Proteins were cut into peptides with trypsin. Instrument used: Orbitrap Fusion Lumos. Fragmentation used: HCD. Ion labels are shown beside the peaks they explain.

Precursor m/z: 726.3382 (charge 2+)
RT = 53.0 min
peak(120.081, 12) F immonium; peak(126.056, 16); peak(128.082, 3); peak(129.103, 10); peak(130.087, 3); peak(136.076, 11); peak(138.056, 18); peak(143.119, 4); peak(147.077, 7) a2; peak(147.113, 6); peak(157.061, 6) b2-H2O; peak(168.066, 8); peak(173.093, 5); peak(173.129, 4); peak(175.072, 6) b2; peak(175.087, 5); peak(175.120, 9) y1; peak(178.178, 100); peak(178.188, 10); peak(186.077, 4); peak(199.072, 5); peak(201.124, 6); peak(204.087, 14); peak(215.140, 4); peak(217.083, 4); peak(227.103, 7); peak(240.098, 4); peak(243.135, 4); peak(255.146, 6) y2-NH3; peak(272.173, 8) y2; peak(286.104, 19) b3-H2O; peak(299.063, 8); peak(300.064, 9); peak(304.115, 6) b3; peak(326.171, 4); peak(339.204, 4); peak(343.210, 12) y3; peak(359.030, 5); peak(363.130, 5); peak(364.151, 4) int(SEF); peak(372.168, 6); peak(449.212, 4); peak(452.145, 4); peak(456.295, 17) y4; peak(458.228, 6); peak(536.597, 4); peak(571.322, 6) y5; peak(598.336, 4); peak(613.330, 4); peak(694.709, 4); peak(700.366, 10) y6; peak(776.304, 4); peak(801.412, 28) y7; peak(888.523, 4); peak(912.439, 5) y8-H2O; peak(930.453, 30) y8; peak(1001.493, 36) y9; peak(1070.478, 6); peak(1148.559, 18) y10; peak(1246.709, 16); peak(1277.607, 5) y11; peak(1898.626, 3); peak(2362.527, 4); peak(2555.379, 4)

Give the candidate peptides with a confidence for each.
SSEFAETEDIAPR, probability 99%

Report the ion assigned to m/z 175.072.
The peak at m/z 175.072 is the ion b2, which here means the first 2 residues (SS), charge 1+.

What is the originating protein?
Unconventional myosin-Va (Myo5a, Q99104, Mus musculus), residues 1127 to 1139.

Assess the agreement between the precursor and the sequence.
The computed m/z is 726.3361; the error is therefore +2.9 ppm.